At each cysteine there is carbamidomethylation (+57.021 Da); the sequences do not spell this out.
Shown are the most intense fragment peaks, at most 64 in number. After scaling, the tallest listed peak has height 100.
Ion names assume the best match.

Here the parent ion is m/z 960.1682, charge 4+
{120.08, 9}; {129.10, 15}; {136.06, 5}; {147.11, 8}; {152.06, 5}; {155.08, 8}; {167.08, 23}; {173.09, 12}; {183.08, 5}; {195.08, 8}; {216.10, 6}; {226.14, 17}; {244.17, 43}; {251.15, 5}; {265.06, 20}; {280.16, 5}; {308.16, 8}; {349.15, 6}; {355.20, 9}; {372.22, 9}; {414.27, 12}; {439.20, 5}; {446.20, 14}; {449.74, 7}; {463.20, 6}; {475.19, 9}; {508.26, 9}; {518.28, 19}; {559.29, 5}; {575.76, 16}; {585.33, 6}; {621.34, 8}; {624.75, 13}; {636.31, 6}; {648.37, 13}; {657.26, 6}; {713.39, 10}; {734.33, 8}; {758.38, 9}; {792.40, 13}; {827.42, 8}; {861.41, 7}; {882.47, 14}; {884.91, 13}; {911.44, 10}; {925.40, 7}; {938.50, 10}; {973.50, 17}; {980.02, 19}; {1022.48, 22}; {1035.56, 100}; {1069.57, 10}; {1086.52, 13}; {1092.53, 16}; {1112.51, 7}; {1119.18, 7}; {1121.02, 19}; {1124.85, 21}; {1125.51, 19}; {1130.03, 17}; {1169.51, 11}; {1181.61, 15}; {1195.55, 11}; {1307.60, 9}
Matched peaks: {"147.11": "y1 +K", "244.17": "y2 +P", "372.22": "y3 +Q", "585.33": "y5 +NV", "713.39": "y6 +Q", "938.50": "y8 +PQ", "1035.56": "y9 +P", "518.28": "y9++", "734.33": "y12++ +HQS[Phospho]", "884.91": "y15++ +SLT", "1022.48": "y17++ +FQ", "1086.52": "y18++ +Q", "1130.03": "y19++ +S", "1195.55": "y20++ +M", "129.10": "y1-H2O", "355.20": "y3-NH3", "973.50": "y17-H3PO4++", "1121.02": "y19-H2O++", "183.08": "b2-H2O", "657.26": "b6-H2O", "173.09": "a2", "216.10": "internal SQ", "251.15": "internal IH", "265.06": "internal PS[Phospho]", "475.19": "internal PS[Phospho]PL", "120.08": "immonium F"}
Proposed peptide: EAPS[Phospho]PLMIHS[Phospho]PQMSQFQSLTHQS[Phospho]PPQQNVQPK
Match confidence: 65%
Also possible: EAPS[Phospho]PLMIHS[Phospho]PQMSQFQS[Phospho]LTHQSPPQQNVQPK (confidence 10%); EAPS[Phospho]PLMIHS[Phospho]PQMSQFQSLT[Phospho]HQSPPQQNVQPK (confidence 5%)
Too few site-determining ions to place the modification firmly.
Measured neutral mass: 3836.644 Da

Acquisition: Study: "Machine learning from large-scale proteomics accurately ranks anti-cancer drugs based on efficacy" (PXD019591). Organism of origin: Homo sapiens. Sample conditions: material: cancer cell line. Cleaved with trypsin. The experiment used Q Exactive Plus as its mass spectrometer.